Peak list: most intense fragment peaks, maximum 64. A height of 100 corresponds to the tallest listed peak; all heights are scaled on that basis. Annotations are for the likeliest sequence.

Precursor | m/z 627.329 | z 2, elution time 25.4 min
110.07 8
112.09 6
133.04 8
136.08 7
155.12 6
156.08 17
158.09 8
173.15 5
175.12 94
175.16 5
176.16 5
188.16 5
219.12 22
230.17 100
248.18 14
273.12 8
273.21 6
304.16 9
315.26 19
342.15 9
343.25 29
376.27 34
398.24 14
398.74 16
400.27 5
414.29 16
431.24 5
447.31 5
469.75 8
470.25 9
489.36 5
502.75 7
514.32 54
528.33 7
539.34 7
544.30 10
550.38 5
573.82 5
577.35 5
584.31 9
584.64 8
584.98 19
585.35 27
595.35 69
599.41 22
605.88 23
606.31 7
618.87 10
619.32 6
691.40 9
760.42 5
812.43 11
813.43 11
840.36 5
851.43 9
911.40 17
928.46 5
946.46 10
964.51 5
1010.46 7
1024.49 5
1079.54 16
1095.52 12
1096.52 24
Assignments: 230.17 (whole tag) | 175.12 (y1+) | 343.25 (b1+) | 315.26 (a1+) | 911.40 (y7+) | 1079.54 (b7+) | 414.29 (b2+) | 691.40 (b4+) | 851.43 (b5+) | 133.04 (imm(C(cam))) | 273.12 (y2-NH3+) | 158.09 (y1-NH3+) | 136.08 (imm(Y)) | 112.09 (imm(R-NH3)) | 577.35 (b3+) | 964.51 (b6+) | 840.36 (y6+)
Possible identities:
* (tmt)-IAYNC(cam)LDR [99%]
Mods: a TMT 6/10/11-plex tag on the N-terminus and carbamidomethylation on C5
Molecular formula: C51[13C]4H89N14[15N]O16S
Monoisotopic mass: 1252.6437 Da
Backbone bonds with an ion: 7 of 7
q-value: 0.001
Source protein: Acetyl-coenzyme A synthetase (acs, A0ABX6NI47)
Location: 86-93
Species: Oceanidesulfovibrio marinus
Peptide ends: one end was not made by the enzyme

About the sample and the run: Origin (species): Oceanidesulfovibrio marinus. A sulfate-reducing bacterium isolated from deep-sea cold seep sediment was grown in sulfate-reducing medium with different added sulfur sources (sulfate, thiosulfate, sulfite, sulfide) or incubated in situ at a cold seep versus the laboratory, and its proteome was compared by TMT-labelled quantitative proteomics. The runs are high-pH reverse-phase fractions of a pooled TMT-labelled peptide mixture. Experimental condition: run type: fraction series; strain: CS1; material: cells. Proteins were subjected to digestion with trypsin. Instrument: Q Exactive Plus (fragmentation by HCD).